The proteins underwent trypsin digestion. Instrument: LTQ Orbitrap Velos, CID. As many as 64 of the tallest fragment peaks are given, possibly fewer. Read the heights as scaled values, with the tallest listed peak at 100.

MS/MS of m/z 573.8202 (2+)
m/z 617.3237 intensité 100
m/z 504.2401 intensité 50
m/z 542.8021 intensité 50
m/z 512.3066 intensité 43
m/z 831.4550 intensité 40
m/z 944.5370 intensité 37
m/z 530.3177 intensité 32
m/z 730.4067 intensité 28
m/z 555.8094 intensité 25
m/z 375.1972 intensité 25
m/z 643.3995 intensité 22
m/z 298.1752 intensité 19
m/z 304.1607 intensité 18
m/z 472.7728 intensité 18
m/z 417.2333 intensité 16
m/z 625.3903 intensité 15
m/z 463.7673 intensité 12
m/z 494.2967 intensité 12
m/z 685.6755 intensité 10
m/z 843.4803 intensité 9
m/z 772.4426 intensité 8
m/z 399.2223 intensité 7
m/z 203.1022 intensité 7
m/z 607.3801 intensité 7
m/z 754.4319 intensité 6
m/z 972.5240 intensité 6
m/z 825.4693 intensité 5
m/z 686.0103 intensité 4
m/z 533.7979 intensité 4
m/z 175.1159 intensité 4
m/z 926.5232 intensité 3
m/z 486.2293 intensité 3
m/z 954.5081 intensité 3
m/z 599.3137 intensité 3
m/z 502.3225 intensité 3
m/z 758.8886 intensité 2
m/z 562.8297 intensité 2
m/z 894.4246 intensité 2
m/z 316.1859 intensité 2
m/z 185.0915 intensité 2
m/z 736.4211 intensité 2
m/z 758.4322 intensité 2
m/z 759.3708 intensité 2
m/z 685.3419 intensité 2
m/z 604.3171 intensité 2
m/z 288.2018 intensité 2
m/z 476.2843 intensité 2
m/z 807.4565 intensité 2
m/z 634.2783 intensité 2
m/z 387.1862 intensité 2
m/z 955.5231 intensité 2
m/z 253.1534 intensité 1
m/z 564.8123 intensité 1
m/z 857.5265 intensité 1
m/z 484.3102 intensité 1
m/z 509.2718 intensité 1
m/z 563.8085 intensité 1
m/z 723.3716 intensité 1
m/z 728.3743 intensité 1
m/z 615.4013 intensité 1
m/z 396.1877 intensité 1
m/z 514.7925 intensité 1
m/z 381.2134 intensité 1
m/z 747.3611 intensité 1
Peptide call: TTLTILEAER, probability 0.99
Modified residues: none
Molecular formula: C49H87N13O18
Mass error: -2.9 ppm
Intensity explained: 78%
Bonds covered: 8 of 9
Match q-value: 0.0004
Stretches of unproven order: none
Fragment matches: 175.1159: y1+, 185.0915: b2-H2O+, 203.1022: b2+, 298.1752: b3-H2O+, 304.1607: y2+, 316.1859: b3+, 375.1972: y3+, 399.2223: b4-H2O+, 417.2333: b4+, 463.7673: y8-H2O++, 472.7728: y8++, 486.2293: y4-H2O+, 502.3225: a5+, 504.2401: y4+, 512.3066: b5-H2O+, 530.3177: b5+, 564.8123: parent-H2O++, 599.3137: y5-H2O+, 615.4013: a6+, 617.3237: y5+, 625.3903: b6-H2O+, 643.3995: b6+, 730.4067: y6+, 754.4319: b7-H2O+, 772.4426: b7+, 825.4693: b8-H2O+, 831.4550: y7+, 843.4803: b8+, 926.5232: y8-H2O+, 944.5370: y8+, 954.5081: b9-H2O+, 972.5240: b9+